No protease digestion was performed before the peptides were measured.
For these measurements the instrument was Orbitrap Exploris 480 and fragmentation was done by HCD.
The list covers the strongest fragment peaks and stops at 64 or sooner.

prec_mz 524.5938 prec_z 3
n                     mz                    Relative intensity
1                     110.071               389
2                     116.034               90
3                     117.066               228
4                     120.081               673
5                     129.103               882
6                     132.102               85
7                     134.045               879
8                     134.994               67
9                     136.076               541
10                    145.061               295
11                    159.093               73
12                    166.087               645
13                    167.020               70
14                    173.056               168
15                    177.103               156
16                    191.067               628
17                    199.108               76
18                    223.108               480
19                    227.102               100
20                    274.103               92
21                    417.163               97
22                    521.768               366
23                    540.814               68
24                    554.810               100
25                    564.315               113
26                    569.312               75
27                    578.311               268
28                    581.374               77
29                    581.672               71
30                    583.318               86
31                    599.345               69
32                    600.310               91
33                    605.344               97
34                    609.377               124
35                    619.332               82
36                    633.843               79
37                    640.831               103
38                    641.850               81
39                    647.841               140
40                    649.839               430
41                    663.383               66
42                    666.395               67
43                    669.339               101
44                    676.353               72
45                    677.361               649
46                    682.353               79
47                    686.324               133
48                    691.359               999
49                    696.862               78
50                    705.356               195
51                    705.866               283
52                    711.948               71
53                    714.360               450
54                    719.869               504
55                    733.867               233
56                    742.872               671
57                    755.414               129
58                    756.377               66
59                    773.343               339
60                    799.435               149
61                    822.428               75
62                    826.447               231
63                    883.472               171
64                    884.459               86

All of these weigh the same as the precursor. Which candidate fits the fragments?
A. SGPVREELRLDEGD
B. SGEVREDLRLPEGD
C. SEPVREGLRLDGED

SGEVREDLRLPEGD, choice B.

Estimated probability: 99%
Peak annotations:
691.36 b12++
134.05 y1
742.87 y13++
191.07 y2
719.87 b13++
714.36 y12++
649.84 y11++
521.77 b9++
773.34 b7
145.06 b2
578.31 b10++
733.87 y13-H2O++
117.07 a2
705.36 y12-H2O++
173.06 y2-H2O
799.44 y7
640.83 y11-H2O++
227.10 internal PE
417.16 y4
274.10 b3
600.31 y10++
116.03 y1-H2O
682.35 b12-H2O++
199.11 internal PE-CO